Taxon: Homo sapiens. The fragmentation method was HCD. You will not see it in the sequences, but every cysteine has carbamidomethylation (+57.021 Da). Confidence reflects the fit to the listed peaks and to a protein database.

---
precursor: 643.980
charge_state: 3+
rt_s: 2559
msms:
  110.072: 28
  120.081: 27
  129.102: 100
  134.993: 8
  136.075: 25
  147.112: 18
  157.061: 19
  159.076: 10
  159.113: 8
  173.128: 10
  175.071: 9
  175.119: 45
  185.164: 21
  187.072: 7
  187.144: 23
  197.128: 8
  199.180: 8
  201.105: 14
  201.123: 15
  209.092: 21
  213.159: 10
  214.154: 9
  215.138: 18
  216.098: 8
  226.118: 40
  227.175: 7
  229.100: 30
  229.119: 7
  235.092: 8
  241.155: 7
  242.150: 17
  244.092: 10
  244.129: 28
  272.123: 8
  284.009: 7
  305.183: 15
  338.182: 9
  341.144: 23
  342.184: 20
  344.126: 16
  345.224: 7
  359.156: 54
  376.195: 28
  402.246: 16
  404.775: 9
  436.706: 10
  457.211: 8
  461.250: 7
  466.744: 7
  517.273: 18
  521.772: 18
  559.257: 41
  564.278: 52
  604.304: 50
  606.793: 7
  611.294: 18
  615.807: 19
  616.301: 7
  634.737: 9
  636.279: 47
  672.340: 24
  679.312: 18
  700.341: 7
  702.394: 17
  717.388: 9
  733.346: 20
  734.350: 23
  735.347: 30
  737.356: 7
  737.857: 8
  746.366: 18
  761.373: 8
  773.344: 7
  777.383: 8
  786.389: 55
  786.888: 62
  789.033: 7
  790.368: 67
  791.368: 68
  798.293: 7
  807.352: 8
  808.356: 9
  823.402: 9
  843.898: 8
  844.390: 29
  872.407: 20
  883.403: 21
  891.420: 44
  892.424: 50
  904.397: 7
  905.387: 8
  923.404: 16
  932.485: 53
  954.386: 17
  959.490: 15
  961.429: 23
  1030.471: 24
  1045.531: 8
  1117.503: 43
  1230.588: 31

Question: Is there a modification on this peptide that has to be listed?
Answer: No, none to report.

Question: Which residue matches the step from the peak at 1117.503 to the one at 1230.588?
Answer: The spacing of 113.085 matches leucine or isoleucine (L/I), whose residue mass is 113.084.

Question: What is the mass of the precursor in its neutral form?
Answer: Applying (m/z − 1.00728) × 3 yields 1928.918 Da.

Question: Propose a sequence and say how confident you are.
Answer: DKDPMLLSGTHVMEGSGR (strong, 90%)

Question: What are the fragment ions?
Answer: imm(H) = 110.072, y1 = 175.119, b2-18 = 226.118, b2 = 244.129, internal THV = 338.182, b3-18 = 341.144, internal PML = 342.184, internal DPM = 344.126, b3 = 359.156, y4 = 376.195, y8(2+) = 436.706, internal DPML = 457.211, y11(2+) = 559.257, y12-18(2+) = 606.793, y6 = 636.279, y13(2+) = 672.340, b6 = 700.341, y7 = 735.347, y14(2+) = 737.857, y15-18(2+) = 777.383, y15(2+) = 786.389, y15(2+)+i = 786.888, y16(2+) = 843.898, y8 = 872.407, y10 = 1030.471, y11 = 1117.503, y12 = 1230.588

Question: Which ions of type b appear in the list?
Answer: b2, b3 and b6.

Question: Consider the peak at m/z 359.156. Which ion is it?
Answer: The m/z 359.156 peak is b3, meaning the first 3 residues (DKD), charge 1+.

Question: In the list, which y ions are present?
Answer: y1, y4, y6, y7, y8, y10, y11, y12, y13, y14, y15 and y16.

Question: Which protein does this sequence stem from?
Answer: Plasma membrane calcium-transporting ATPase 3 (ATP2B3, Q16720), residues 256 to 273; number of other genes with the same peptide: 2.